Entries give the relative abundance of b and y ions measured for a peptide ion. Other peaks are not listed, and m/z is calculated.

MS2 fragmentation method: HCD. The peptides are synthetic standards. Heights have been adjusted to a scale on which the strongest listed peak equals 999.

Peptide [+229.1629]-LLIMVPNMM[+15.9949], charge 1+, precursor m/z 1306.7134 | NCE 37
166.053(30) (y1+)
297.094(50) (y2+)
343.254(370) (b1+)
456.338(739) (b2+)
508.189(50) (y4+)
569.422(999) (b3+)
700.463(899) (b4+)
799.531(210) (b5+)
1010.627(10) (b7+)

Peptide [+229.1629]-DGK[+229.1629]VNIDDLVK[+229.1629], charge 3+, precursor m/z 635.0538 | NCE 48
345.197(559) (b1+)
376.276(999) (y1+)
380.242(170) (b3++)
402.219(180) (b2+)
429.776(120) (b4++)
475.344(330) (y2+)
486.798(290) (b5++)
543.340(40) (b6++)
588.428(260) (y3+)
600.853(180) (b7++)
658.367(370) (b8++)
703.455(160) (y4+)
759.477(80) (b3+)
818.482(130) (y5+)
931.566(40) (y6+)
972.588(80) (b5+)
1045.609(70) (y7+)

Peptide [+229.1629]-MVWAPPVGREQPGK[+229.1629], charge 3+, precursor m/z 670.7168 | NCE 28
265.679(70) (y3++)
361.211(330) (b1+)
376.276(70) (y1+)
433.297(40) (y2+)
460.279(340) (b2+)
472.280(20) (y6++)
500.790(30) (y7++)
530.350(270) (y3+)
598.851(40) (y9++)
612.350(90) (b9++)
646.358(220) (b3+)
647.377(999) (y10++)
658.409(80) (y4+)
676.871(100) (b10++)
682.896(380) (y11++)
717.396(440) (b4+)
740.900(70) (b11++)
775.936(410) (y12++)
787.451(50) (y5+)
825.470(350) (y13++)
1293.748(20) (y10+)

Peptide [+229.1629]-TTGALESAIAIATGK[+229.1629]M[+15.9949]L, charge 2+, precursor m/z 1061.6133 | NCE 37
331.218(639) (b1+)
432.266(360) (b2+)
489.287(420) (b3+)
560.324(999) (b4+)
617.376(30) (y10++)
636.395(70) (y3+)
673.408(659) (b5+)
693.417(180) (y4+)
794.464(190) (y5+)
802.451(969) (b6+)
865.501(310) (y6+)
889.483(619) (b7+)
922.548(689) (b15++)
960.520(929) (b8+)
978.586(120) (y7+)
996.066(40) (b16++)
1049.623(160) (y8+)
1073.604(709) (b9+)
1144.641(779) (b10+)
1162.707(70) (y9+)
1257.725(549) (b11+)
1320.776(90) (y11+)
1328.762(190) (b12+)
1429.810(90) (b13+)
1449.818(40) (y12+)

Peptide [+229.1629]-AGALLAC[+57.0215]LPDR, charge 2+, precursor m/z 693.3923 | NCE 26
175.119(999) (y1+)
301.207(320) (b1+)
358.229(80) (b2+)
387.199(180) (y3+)
429.266(220) (b3+)
500.283(60) (y4+)
542.350(270) (b4+)
655.434(340) (b5+)
660.313(70) (y5+)
726.471(270) (b6+)
731.350(220) (y6+)
844.435(190) (y7+)
886.502(330) (b7+)
957.519(180) (y8+)
999.586(460) (b8+)
1028.556(70) (y9+)
1085.577(420) (y10+)
1211.666(669) (b10+)

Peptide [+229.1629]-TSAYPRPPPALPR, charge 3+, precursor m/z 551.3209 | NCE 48
175.119(470) (y1+)
272.172(340) (y2+)
277.176(120) (y5++)
325.703(180) (y6++)
331.218(220) (b1+)
374.229(90) (y7++)
385.256(50) (y3+)
418.250(559) (b2+)
453.256(340) (b6++)
456.293(100) (y4+)
489.287(999) (b3+)
500.806(20) (y9++)
501.782(90) (b7++)
550.309(30) (b8++)
553.346(370) (y5+)
598.835(40) (b9++)
634.353(110) (b10++)
650.398(290) (y6+)
652.350(500) (b4+)
747.451(410) (y7+)
1196.662(30) (b9+)

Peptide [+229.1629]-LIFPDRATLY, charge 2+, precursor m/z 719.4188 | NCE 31
182.081(50) (y1+)
295.165(130) (y2+)
343.254(849) (b1+)
456.338(679) (b2+)
486.297(320) (b6++)
521.816(70) (b7++)
572.340(230) (b8++)
603.407(769) (b3+)
623.351(809) (y5+)
628.882(539) (b9++)
815.486(649) (b5+)
835.431(619) (y7+)
982.499(879) (y8+)
1095.583(999) (y9+)
1143.672(40) (b8+)

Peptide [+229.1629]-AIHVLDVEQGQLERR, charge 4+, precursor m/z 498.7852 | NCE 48
166.114(30) (y2++)
175.119(250) (y1+)
276.179(240) (b3++)
301.207(829) (b1+)
325.713(40) (b4++)
331.220(50) (y2+)
379.717(20) (y6++)
414.291(999) (b2+)
439.768(80) (b6++)
443.746(40) (y7++)
508.268(20) (y8++)
551.350(240) (b3+)
557.802(80) (y9++)
615.315(20) (y10++)
650.419(10) (b4+)
671.857(20) (y11++)